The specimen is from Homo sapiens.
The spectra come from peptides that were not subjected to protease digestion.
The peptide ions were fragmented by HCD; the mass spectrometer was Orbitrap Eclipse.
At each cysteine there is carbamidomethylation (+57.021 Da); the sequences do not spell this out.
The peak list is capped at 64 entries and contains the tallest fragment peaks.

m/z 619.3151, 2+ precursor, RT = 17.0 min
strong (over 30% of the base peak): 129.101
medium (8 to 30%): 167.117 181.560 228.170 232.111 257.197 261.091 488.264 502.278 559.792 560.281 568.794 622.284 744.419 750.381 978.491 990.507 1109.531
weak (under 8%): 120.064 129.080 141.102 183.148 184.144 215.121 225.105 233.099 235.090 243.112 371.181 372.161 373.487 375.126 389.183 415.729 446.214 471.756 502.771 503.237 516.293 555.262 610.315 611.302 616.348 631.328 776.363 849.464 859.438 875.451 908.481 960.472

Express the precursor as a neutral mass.
1236.616 Da, found by subtracting 1.00728 from the m/z and multiplying the difference by 2.

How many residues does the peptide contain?
It contains 10 residues.

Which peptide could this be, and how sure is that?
{"KMEVKKCVDT": "99%"}

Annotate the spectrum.
y1 +T = 120.064; y2 +D = 235.090; y5 +KCV = 622.284; y6 +K = 750.381; y7 +V = 849.464; y8 +E = 978.491; y9 +M = 1109.531; y9^2 = 555.262; b3 +KME = 389.183; b5 +VK = 616.348; b8^2 +KCV = 502.278; b9^2 +D = 559.792; y8-H2O = 960.472; b2-NH3 = 243.112; b3-H2O = 371.181; b3-NH3 = 372.161; p-H2O^2 = 610.315; int(VKKC) = 516.293